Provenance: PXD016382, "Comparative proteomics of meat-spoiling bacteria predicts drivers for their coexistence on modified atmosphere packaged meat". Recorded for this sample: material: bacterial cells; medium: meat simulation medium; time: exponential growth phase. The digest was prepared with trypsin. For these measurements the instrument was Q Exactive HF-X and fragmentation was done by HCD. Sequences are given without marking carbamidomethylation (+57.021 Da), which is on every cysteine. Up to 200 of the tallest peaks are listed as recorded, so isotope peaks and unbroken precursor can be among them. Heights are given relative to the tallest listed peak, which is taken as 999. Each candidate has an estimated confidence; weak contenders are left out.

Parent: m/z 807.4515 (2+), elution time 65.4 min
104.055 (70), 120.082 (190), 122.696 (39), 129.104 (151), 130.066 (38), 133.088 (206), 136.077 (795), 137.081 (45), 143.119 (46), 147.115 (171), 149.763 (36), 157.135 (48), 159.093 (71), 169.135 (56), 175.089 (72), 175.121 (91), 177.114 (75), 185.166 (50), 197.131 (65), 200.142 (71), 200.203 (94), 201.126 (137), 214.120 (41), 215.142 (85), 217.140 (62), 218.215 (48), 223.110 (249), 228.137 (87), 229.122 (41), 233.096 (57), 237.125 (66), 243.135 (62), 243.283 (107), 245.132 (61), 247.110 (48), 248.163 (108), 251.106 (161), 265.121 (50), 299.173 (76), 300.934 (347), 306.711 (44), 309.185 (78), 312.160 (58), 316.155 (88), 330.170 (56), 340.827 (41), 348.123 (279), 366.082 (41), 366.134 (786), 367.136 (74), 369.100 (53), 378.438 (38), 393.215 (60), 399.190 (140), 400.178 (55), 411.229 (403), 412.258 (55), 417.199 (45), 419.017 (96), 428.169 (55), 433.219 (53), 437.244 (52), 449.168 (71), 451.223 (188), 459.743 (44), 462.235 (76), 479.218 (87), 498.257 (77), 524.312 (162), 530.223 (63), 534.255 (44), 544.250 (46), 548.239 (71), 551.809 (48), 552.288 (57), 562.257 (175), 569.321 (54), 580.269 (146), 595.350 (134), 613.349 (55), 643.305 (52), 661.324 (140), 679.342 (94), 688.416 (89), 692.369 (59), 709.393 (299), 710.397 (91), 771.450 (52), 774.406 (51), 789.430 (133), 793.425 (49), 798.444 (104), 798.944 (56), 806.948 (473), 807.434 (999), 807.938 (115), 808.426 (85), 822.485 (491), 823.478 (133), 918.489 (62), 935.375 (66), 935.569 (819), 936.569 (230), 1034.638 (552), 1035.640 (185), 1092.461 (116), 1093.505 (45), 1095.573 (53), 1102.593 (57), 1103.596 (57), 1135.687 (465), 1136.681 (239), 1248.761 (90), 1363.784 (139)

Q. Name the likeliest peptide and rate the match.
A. YSDLTVILNALYTK
Reliability: 0.99

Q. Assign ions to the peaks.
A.
mz,ion
129.104,y1-H2O
136.077,imm. Y
137.081,imm. Y iso1
147.115,y1
197.131,internal LT-H2O
200.142,internal LN-CO
201.126,internal TV
215.142,internal LT
223.110,a2
228.137,internal LN
229.122,internal DL
233.096,b2-H2O
237.125,internal YT-CO
247.110,internal YT-H2O
248.163,y2
251.106,b2
265.121,internal YT
299.173,internal LNA
312.160,internal DLT-H2O
316.155,internal SDL
330.170,internal DLT
348.123,b3-H2O
366.134,b3
367.136,b3 iso1
393.215,y3-H2O
411.229,y3
412.258,internal ILNA
451.223,a4
479.218,b4
524.312,y4
562.257,b5-H2O
580.269,b5
595.350,y5
661.324,b6-H2O
679.342,b6
692.369,y6-NH3
709.393,y6
710.397,y6 iso1
774.406,b7-H2O
798.444,precursor-H2O(2+)
798.944,precursor-H2O(2+) iso1
822.485,y7
935.569,y8
936.569,y8 iso1
1034.638,y9
1035.640,y9 iso1
1135.687,y10
1136.681,y10 iso1
1248.761,y11
1363.784,y12

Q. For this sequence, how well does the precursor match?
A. Referenced to the computed m/z of 807.4429, the error is +10.7 ppm.